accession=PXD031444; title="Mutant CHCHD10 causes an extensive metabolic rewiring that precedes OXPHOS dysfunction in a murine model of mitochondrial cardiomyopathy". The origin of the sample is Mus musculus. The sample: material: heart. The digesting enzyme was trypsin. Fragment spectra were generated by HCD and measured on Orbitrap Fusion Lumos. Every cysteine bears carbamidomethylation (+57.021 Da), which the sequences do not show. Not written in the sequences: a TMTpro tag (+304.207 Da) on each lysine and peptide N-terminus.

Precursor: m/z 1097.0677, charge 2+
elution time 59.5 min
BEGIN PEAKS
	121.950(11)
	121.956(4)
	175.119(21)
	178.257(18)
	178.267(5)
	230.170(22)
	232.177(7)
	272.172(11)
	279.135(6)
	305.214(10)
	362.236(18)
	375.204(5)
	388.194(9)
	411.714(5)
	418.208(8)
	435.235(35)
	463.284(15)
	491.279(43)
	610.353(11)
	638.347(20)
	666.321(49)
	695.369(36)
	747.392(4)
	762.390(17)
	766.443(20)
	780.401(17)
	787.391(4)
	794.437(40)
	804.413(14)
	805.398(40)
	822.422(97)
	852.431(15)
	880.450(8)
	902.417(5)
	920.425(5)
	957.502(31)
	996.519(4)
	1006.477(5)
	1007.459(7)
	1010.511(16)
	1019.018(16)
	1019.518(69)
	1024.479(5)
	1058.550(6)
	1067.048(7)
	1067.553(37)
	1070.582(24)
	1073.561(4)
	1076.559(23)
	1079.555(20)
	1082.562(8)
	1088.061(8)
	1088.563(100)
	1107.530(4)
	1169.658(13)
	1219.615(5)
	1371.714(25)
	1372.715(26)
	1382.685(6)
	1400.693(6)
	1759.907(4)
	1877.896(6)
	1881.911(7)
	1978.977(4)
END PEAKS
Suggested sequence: GEFGVYLVSDGSSRPYR (prob. 0.99)
Chemical formula: C92[13C]7H150N24[15N]2O30; Mass error: +1.0 ppm; Share of listed intensity explained: 60%; Bonds covered: 11 of 16; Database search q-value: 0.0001; From protein: NADH dehydrogenase [ubiquinone] iron-sulfur protein 2, mitochondrial (Ndufs2, Q91WD5)
Fragment matches: 175.12 [y(1) +R] | 435.24 [y(3) +PY] | 822.42 [y(7)] | 1024.48 [y(9) +SD] | 362.24 [b(1) +G] | 491.28 [b(2) +E] | 638.35 [b(3) +F] | 695.37 [b(4) +G] | 794.44 [b(5) +V] | 957.50 [b(6) +Y] | 1070.58 [b(7) +L] | 1169.66 [b(8) +V] | 1371.71 [b(10) +SD] | 418.21 [y(3)-NH3] | 747.39 [y(6)-H2O] | 804.41 [y(7)-H2O] | 805.40 [y(7)-NH3] | 920.43 [y(8)-NH3] | 1006.48 [y(9)-H2O] | 1007.46 [y(9)-NH3] | 1219.62 [y(11)-NH3] | 463.28 [a(2)] | 610.35 [a(3)] | 766.44 [a(5)] | 1088.06 [precursor-H2O^2] | 1088.56 [precursor-NH3^2] | 388.19 [int GSSR] | 305.21 [tag ion] | 1372.72 [b(10)+i]